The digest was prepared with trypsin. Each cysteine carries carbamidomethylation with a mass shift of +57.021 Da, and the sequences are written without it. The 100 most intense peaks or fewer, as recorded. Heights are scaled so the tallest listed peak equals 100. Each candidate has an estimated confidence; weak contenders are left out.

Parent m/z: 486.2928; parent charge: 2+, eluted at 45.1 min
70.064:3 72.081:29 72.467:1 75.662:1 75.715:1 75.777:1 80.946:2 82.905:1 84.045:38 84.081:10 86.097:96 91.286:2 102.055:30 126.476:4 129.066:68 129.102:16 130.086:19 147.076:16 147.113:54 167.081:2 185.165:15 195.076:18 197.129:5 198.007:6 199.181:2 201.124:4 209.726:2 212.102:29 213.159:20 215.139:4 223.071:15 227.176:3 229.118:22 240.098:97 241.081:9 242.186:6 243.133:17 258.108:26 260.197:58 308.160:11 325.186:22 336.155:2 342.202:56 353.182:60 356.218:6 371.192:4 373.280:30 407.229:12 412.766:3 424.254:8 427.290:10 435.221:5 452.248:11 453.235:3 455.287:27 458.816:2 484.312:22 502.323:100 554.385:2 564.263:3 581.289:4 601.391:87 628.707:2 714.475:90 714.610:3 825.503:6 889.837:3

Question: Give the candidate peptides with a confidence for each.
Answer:
#1 EQLVEIIK	confident, 99%

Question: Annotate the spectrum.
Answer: 72.081 -> Imm-V | 84.045 -> Imm-E-H2O | 84.081 -> Imm-K-NH3 | 86.097 -> Imm-L/I | 102.055 -> a1 | 129.102 -> y1-H2O | 130.086 -> y1-NH3 | 147.113 -> y1 | 185.165 -> internal LV-CO | 199.181 -> internal II-CO | 201.124 -> internal VE-CO | 213.159 -> internal LV | 215.139 -> internal EI-CO | 227.176 -> internal II | 229.118 -> internal VE | 240.098 -> b2-H2O | 241.081 -> b2-NH3 | 242.186 -> y2-H2O | 243.133 -> internal EI | 258.108 -> b2 | 260.197 -> y2 | 342.202 -> internal LVE | 353.182 -> b3-H2O | 356.218 -> internal EII | 371.192 -> b3 | 373.280 -> y3 | 412.766 -> y7-H2O++ | 452.248 -> b4-H2O | 453.235 -> b4-NH3 | 455.287 -> internal LVEI | 484.312 -> y4-H2O | 502.323 -> y4 | 581.289 -> b5-H2O | 601.391 -> y5 | 714.475 -> y6 | 825.503 -> y7-NH3

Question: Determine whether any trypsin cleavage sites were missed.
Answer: None were missed.